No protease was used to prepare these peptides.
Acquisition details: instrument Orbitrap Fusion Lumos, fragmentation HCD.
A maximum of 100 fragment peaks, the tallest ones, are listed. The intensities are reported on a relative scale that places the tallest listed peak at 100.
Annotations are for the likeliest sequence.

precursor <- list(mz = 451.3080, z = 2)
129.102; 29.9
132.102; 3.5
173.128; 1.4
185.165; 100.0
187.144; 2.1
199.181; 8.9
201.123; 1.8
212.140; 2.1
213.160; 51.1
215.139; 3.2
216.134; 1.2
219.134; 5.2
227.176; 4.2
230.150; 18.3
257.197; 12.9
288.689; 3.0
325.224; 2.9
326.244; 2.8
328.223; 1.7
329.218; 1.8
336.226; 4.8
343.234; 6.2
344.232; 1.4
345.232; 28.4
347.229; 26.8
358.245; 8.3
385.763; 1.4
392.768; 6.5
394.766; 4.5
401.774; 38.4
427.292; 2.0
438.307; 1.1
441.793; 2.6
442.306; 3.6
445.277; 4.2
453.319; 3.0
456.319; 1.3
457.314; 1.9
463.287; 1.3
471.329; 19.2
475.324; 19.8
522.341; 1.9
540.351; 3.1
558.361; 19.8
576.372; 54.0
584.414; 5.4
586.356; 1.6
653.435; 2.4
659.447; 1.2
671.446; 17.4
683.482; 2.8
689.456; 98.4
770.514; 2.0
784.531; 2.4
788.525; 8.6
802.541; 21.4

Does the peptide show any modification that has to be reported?
None to report.

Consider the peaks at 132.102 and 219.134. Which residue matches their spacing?
For a gap of 87.032, the match is serine (S), with residue mass 87.032.

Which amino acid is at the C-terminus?
Leucine or isoleucine, symbol L/I.

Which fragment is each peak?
{"y1": 132.10, "a2": 185.17, "int(LT-CO)": 187.14, "int(LL-CO)": 199.18, "y2-H2O": 201.12, "int(TK-H2O)": 212.14, "b2": 213.16, "int(LT)": 215.14, "int(KS)": 216.13, "y2": 219.13, "int(LL)": 227.18, "int(TK)": 230.15, "int(KK)": 257.20, "y5²⁺": 288.69, "int(LTK-H2O)": 325.22, "b3": 326.24, "int(LLT)": 328.22, "y3-H2O": 329.22, "y6-H2O²⁺": 336.23, "int(LTK)": 343.23, "int(KKS)": 344.23, "y6²⁺": 345.23, "y3": 347.23, "int(TKK)": 358.25, "b7²⁺": 385.76, "y7-H2O²⁺": 392.77, "y7²⁺": 401.77, "b4": 427.29, "parent-H2O²⁺": 442.31, "int(TKKS)": 445.28, "int(LLTK)": 456.32, "y4-H2O": 457.31, "int(LTKK)": 471.33, "y4": 475.32, "y5-H2O": 558.36, "y5": 576.37, "y6-H2O": 671.45, "b6": 683.48, "y6": 689.46, "b7": 770.51, "y7-H2O": 784.53, "y7": 802.54}

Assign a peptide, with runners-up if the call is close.
VLLTKKSL
How sure: 99%

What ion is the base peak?
You are looking at a2 at m/z 185.165, which corresponds to the first 2 residues (VL), charge 1+, minus CO.

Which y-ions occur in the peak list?
y1, y2, y3, y4, y5, y6 and y7.